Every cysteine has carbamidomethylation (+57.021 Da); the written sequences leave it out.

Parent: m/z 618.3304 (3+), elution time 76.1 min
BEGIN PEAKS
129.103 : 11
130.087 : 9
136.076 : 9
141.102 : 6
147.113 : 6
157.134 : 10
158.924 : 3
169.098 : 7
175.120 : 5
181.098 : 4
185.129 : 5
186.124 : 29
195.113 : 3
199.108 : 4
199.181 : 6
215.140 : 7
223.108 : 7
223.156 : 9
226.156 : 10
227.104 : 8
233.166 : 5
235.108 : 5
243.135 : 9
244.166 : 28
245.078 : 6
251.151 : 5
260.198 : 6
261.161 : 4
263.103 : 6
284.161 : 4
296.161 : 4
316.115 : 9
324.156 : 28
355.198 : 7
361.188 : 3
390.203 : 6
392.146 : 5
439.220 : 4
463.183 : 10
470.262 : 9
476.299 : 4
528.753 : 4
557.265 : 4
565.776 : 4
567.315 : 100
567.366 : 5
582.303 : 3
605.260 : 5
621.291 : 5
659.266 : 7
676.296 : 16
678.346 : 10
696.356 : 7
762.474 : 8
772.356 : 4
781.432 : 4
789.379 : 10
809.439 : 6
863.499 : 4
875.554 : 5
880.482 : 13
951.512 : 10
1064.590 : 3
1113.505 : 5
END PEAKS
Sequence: NVFDEAILAALEPPEPK
Confidence in the match: 0.99
Precursor error: +4.1 ppm
Cleavages seen: 12 of 16
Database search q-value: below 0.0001
Protein: Cell division control protein 42 homolog (CDC42, P60953)
Residues: 167-183
Species: Homo sapiens
Order taken from the database: N1-F3, D4-E5, P14-E15
Annotation:
567.315	y5
186.124	a2
324.156	internal EPP
244.166	y2
676.296	b6
880.482	y8
129.103	y1-H2O
157.134	internal AI-CO
463.183	internal FDEA
226.156	y2-H2O
789.379	b7
678.346	y6-H2O
951.512	y9
243.135	internal LE
316.115	internal DEA
130.087	y1-NH3
470.262	y4
227.104	internal EP
659.266	b6-NH3
696.356	y6
215.140	internal LE-CO
355.198	y3-H2O
263.103	internal FD
809.439	y7
147.113	y1
245.078	internal DE
235.108	internal FD-CO
392.146	internal FDE
185.129	internal AI
605.260	b5
199.108	internal EP-CO
772.356	b7-NH3
284.161	y5++
361.188	b3
195.113	internal PP

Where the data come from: The sample comes from Homo sapiens. Sample conditions: strain: MDA-MB-231; material: conditioned medium (secretome); health: breast cancer; time: 48 h conditioning. Proteins were cut into peptides with trypsin. Recorded on Q Exactive HF.